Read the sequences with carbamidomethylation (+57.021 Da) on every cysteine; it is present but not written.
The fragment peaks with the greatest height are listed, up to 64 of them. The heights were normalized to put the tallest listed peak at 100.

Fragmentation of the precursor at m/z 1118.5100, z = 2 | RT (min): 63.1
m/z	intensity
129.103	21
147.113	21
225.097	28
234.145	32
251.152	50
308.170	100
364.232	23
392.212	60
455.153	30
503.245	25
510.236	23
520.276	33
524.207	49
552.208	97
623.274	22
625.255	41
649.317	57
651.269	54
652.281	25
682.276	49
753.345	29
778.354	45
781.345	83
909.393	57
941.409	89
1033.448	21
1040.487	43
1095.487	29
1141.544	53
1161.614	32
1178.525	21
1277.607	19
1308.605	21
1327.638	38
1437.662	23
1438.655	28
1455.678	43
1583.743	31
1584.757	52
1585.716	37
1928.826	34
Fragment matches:
147.113 → y(1) +K
234.145 → y(2) +S
392.212 → y(4) +GT
520.276 → y(5) +Q
649.317 → y(6) +E
778.354 → y(7) +E
941.409 → y(8) +Y
1040.487 → y(9) +V
1141.544 → y(10) +T
1327.638 → y(11) +W
1455.678 → y(12) +Q
1928.826 → y(17)
1033.448 → y(18)^2 +H
308.170 → b(3) +VAH
510.236 → b(5) +SD
625.255 → b(6) +D
682.276 → b(7) +G
781.345 → b(8) +V
909.393 → b(9) +Q
1095.487 → b(10) +W
129.103 → y(1)-18
503.245 → y(5)-17
1437.662 → y(12)-18
1438.655 → y(12)-17
1178.525 → b(11)-18
1277.607 → b(12)-18
753.345 → a(8)
225.097 → int HS
455.153 → int HSDD
Candidate peptides:
1. VAHSDDGVQWTVYEEQGTSK (prob. 99%)
PTMs: none; Chemical formula: C96H142N26O36; Calculated monoisotopic mass: 2235.0080 Da; Backbone bonds with an ion: 16 of 19; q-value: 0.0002; Protein match: Lactadherin (Mfge8, P70490); Organism: Rattus norvegicus

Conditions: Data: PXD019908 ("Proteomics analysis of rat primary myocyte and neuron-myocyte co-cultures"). This sample is of Rattus norvegicus origin. Experimental condition: material: neonatal cardiomyocyte and sympathetic neuron co-culture cells; treatment: co-culture with sympathetic stellate neurons. Digestion was done with trypsin. Spectra from Q Exactive.